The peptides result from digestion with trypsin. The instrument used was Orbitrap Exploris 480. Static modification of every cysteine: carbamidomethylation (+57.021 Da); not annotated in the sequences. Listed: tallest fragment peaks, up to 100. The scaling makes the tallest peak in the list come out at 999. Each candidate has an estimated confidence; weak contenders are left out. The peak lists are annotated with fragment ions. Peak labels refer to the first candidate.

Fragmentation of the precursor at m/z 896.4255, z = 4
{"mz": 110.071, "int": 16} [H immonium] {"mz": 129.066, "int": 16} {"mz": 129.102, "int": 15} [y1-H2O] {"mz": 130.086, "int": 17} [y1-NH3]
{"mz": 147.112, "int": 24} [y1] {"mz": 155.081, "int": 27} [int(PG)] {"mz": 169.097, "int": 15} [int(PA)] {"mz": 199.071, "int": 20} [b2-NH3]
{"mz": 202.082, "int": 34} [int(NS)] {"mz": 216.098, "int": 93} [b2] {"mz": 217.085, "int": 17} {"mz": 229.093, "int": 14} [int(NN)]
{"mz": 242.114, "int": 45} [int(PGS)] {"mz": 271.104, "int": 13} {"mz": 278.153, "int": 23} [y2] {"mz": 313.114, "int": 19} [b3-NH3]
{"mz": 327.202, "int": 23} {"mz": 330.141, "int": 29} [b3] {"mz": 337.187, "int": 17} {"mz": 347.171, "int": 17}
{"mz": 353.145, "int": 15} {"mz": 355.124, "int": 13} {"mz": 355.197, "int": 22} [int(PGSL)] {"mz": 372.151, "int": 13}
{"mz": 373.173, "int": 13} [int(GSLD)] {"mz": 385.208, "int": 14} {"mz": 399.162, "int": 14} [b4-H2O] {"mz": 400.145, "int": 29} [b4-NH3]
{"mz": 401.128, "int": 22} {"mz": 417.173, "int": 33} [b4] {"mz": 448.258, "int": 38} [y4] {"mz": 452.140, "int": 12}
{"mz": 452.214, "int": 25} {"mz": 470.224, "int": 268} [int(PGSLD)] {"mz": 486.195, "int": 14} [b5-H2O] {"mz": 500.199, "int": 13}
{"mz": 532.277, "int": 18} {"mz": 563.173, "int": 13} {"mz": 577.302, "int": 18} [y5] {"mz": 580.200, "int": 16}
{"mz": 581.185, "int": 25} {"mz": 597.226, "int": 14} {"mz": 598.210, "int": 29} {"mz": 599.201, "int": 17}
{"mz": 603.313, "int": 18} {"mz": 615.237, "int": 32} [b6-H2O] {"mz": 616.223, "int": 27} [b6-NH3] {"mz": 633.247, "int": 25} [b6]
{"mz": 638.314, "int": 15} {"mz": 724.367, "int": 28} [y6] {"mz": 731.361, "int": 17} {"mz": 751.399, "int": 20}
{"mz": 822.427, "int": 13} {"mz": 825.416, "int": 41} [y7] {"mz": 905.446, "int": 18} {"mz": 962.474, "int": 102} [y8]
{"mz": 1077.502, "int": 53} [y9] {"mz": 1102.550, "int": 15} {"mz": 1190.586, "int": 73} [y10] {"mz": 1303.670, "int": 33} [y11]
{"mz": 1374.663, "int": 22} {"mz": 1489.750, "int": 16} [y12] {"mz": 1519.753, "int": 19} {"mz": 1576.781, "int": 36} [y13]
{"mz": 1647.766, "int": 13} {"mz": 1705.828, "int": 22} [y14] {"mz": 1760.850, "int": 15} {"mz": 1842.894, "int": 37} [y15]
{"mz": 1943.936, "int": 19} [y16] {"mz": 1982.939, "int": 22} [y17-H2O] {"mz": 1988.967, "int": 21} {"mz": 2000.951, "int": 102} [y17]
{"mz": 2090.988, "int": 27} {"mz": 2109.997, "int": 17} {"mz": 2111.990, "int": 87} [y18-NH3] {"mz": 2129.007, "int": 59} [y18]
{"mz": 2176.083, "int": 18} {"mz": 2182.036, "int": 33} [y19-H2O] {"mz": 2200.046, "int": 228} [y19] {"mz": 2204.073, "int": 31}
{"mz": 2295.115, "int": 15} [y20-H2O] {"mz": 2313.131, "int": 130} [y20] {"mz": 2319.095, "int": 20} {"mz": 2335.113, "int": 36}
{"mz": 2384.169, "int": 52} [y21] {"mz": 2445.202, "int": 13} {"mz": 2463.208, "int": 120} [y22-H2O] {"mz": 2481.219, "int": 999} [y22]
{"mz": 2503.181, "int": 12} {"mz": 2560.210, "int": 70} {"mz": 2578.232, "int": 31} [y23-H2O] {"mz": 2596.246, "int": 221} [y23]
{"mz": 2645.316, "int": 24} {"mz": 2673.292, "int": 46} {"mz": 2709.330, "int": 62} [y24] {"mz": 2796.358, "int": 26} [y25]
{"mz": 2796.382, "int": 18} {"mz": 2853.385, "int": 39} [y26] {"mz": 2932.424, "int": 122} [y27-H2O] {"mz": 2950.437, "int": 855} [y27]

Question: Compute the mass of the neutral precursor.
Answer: That works out to 3581.673 Da: (m/z − 1.00728) × 4.

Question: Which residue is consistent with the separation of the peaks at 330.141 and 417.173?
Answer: The peaks are 87.032 apart, matching serine (S) with residue mass 87.032.

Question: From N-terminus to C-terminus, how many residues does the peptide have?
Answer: 33 residues.

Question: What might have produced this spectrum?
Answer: TNNSSEPGSLDPALAQGTHESWILDHTFEGLMK [99%]

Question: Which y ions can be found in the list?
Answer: y1, y2, y4, y5, y6, y7, y8, y9, y10, y11, y12, y13, y14, y15, y16, y17, y18, y19, y20, y21, y22, y23, y24, y25, y26 and y27.

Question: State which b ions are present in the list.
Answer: b2, b3, b4 and b6.

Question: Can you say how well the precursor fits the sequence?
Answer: From the calculated m/z, 896.4256, an error of -0.1 ppm follows.

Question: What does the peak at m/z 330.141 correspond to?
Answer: The peak at m/z 330.141 is assigned to b3, which represents the first 3 residues (TNN), charge 1+.